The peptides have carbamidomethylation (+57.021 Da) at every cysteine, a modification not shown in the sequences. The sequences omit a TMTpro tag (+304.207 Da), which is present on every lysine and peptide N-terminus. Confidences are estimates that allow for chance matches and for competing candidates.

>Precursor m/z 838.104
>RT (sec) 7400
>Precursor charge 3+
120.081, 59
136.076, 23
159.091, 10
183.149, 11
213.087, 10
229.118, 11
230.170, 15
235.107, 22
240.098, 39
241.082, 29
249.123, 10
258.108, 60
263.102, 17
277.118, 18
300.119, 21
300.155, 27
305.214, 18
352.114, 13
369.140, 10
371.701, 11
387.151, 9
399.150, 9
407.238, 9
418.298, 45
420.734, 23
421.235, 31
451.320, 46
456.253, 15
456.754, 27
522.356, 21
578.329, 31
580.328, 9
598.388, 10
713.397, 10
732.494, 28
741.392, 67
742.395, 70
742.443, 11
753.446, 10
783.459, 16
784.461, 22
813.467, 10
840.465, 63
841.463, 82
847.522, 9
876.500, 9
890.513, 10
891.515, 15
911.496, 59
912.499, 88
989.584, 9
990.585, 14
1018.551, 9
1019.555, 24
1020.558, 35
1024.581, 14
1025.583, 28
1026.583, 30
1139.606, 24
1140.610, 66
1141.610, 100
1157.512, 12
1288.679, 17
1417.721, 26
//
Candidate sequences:
- M[+15.9949]TGM[+15.9949]GEVDFLTFDPIAK: 90%
PTMs: oxidation on M1 and oxidation on M4
Elemental formula: C100[13C]14H180N20[15N]4O34S2
Explained intensity: 11%
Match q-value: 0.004
Organism: Homo sapiens
Observed mass: 2511.290 Da
Explained peaks: 120.081 = immonium F, 451.320 = y1, 732.494 = y4, 522.356 = y2, 305.214 = whole tag, 1157.512 = b8, 847.522 = y5

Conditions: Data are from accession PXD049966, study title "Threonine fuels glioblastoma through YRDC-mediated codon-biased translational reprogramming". Origin (species): Homo sapiens. The sample: strain: GSC456; material: glioblastoma stem cells; health: glioblastoma; fraction: 04. Proteins were digested with trypsin. Measured on Orbitrap Fusion Lumos (HCD).